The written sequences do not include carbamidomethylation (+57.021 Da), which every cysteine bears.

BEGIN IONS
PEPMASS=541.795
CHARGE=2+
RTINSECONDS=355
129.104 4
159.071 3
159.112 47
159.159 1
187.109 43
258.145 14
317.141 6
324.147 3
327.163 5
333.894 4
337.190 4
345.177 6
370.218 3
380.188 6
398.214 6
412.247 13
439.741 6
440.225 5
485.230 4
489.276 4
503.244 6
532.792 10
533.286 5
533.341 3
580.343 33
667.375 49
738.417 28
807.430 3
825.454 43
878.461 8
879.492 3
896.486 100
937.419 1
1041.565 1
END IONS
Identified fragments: 896.49 = y10+, 667.38 = y7+, 159.11 = a2+, 187.11 = b2+, 825.45 = y9+, 580.34 = y6+, 738.42 = y8+, 258.15 = b3+, 532.79 = precursor-H2O++, 878.46 = y10-H2O+, 345.18 = b4+, 439.74 = y10-H2O++, 503.24 = b6+, 327.16 = b4-H2O+, 440.23 = y10-NH3++, 533.29 = precursor-NH3++, 129.10 = y1-H2O+, 485.23 = b6-H2O+, 489.28 = y11-H2O++, 807.43 = y9-H2O+
Interpretation: SVASASPAPAPK
Est. probability: 90%
PTMs: none | Molecular formula: C47H79N13O16 | Share of listed intensity explained: 88% | Cleavages seen: 5 of 11 | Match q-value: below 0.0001 | Precursor neutral mass: 1081.575 Da | Order not shown by the fragments: S1-V2, P7-K12

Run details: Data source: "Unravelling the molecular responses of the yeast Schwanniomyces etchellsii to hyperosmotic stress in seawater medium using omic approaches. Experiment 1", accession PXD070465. Experimental condition: organism: Schwanniomyces etchellsii; strain: CECT 11406; material: yeast cells. Proteins were cut into peptides with trypsin. Which instrument? TripleTOF 6600+.